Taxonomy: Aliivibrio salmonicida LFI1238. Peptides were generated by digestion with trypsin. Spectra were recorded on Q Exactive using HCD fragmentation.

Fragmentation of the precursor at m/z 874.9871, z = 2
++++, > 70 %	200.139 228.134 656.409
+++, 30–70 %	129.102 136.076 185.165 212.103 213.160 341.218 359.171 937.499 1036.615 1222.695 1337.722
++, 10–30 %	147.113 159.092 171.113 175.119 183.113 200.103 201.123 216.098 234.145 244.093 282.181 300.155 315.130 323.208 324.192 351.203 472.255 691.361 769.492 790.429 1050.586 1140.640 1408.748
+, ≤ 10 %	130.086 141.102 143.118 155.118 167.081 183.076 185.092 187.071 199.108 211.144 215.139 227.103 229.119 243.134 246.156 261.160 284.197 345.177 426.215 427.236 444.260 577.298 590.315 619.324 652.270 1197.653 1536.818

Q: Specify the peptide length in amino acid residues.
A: It has 15 residues.

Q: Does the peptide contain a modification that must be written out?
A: Nope.

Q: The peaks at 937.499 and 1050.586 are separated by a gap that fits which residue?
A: The residue matching the gap of 113.087 is leucine or isoleucine (L/I), residue mass 113.084.

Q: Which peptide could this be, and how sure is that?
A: NLLPNFIFVTNIESK - 0.99

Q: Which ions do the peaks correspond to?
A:
- 129.10: y1-H2O
- 130.09: y1-NH3
- 147.11: y1
- 200.14: a2
- 228.13: b2
- 234.15: y2
- 323.21: b3-H2O
- 324.19: b3-NH3
- 341.22: b3
- 345.18: y3-H2O
- 359.17: internal PNF
- 472.26: internal LPNF
- 590.32: y5
- 619.32: internal PNFIF
- 691.36: y6
- 790.43: y7
- 937.50: y8
- 1050.59: y9
- 1197.65: y10
- 1408.75: y12

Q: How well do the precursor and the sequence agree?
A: theoretical_mz=874.9827; error=+5.0 ppm.

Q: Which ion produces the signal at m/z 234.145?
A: The signal at m/z 234.145 is annotated y2: the last 2 residues (SK), charge 1+.

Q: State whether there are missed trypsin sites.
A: Zero missed sites.

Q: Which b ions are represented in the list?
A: b2 and b3.